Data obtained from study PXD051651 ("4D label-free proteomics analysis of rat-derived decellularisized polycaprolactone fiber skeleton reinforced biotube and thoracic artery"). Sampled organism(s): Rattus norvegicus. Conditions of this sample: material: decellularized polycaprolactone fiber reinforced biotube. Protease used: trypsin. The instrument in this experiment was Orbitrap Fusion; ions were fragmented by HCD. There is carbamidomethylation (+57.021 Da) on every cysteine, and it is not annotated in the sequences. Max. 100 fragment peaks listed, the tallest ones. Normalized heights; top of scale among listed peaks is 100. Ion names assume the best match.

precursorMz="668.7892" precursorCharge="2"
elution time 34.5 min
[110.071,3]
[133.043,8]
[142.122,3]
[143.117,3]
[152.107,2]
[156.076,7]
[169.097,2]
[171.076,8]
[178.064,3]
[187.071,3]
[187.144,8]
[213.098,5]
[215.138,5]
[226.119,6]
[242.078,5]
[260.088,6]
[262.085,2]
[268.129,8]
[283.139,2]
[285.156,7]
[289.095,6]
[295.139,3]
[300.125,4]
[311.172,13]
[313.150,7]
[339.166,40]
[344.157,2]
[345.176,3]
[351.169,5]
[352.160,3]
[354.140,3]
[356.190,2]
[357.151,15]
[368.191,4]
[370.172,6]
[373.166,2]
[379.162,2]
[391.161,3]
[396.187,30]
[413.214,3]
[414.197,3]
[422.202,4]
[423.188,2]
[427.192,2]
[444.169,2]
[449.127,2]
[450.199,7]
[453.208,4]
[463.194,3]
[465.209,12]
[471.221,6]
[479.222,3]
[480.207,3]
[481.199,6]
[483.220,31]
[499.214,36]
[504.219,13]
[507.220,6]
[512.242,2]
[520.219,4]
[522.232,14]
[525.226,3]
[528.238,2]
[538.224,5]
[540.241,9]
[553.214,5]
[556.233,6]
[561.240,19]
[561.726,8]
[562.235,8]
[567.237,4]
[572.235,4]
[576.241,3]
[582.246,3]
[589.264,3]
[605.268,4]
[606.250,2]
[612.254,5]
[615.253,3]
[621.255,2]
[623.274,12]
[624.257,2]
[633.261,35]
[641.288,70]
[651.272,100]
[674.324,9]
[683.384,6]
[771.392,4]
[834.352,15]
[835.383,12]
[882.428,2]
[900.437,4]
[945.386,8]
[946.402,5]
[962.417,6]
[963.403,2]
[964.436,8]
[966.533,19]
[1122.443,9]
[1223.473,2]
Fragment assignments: {"110.071": "immonium H", "133.043": "immonium C(cam)", "156.076": "y1", "187.144": "a2", "213.098": "y2", "215.138": "b2", "300.125": "y3", "357.151": "y4", "504.219": "y5", "553.214": "y10-NH3²⁺", "561.240": "y6", "561.726": "y10²⁺", "612.254": "y11²⁺", "674.324": "y7", "834.352": "y8", "945.386": "y9-NH3", "962.417": "y9", "963.403": "b8-NH3", "1122.443": "y10", "1223.473": "y11"}
Rank 1: LTCQCLGFGSGH
Match confidence: 0.99
Precursor error: -4.6 ppm; Matched intensity: 18%; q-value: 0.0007; From protein: Fibronectin (Fn1, P04937); Residues: 2321-2332; Species: Rattus norvegicus; Precursor neutral mass: 1335.564 Da; Specificity: one end was not made by the enzyme; Order taken from the database: none